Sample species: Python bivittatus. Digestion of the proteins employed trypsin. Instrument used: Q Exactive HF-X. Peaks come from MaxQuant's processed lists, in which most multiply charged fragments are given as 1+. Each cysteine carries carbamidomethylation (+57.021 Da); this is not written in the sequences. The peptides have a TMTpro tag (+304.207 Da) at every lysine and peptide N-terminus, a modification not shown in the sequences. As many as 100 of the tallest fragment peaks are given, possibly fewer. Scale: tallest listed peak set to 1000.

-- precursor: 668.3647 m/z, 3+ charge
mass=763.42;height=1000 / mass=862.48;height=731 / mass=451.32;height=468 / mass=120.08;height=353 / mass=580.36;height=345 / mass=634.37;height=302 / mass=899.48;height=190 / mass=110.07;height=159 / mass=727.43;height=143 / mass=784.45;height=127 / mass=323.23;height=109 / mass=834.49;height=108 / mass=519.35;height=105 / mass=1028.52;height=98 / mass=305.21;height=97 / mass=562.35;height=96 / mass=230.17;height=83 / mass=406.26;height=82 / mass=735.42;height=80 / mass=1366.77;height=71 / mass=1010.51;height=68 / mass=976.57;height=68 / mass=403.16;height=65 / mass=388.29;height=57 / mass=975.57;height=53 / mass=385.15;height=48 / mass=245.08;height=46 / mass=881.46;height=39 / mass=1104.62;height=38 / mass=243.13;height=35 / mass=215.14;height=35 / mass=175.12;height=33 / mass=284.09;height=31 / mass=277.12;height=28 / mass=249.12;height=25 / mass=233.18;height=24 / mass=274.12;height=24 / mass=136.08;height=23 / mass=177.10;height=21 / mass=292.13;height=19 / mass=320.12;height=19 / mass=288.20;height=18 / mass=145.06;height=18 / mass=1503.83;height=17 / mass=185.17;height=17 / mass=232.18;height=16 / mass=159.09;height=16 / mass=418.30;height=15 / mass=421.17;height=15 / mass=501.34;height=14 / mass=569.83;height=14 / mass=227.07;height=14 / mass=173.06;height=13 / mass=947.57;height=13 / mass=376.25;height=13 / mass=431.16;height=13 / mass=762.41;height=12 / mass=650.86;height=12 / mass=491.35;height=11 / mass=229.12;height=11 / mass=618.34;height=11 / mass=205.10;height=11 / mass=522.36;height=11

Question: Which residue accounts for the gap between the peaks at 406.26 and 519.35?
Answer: Between the peaks lies a gap of 113.09, matching leucine or isoleucine (L/I), for which the residue mass is 113.08.

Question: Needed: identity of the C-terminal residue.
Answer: Lysine [K].

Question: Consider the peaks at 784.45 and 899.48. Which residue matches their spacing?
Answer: The gap is 115.03, which matches asparagine (N) with deamidation, residue mass 115.03.

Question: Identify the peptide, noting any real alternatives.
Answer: TIDEVIEN[+0.9840]GFEK
Estimated confidence: 99%

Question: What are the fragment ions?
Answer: 120.08 [Imm-F], 145.06 [N[+0.9840]G-28 internal], 173.06 [N[+0.9840]G internal], 177.10 [GF-28 internal], 205.10 [GF internal], 215.14 [IE-28 internal], 227.07 [DE-18 internal], 229.12 [ID internal], 243.13 [IE internal], 245.08 [DE internal], 249.12 [FE-28 internal], 277.12 [FE internal], 305.21 [intact tag], 320.12 [N[+0.9840]GF internal], 406.26 [b1], 451.32 [y1], 491.35 [a2], 501.34 [b2-18], 519.35 [b2], 562.35 [y2-18], 580.36 [y2], 634.37 [b3], 727.43 [y3], 735.42 [a4], 763.42 [b4], 784.45 [y4], 834.49 [a5], 862.48 [b5], 881.46 [y5-18], 899.48 [y5], 947.57 [a6], 975.57 [b6], 1010.51 [y6-18], 1028.52 [y6], 1104.62 [b7]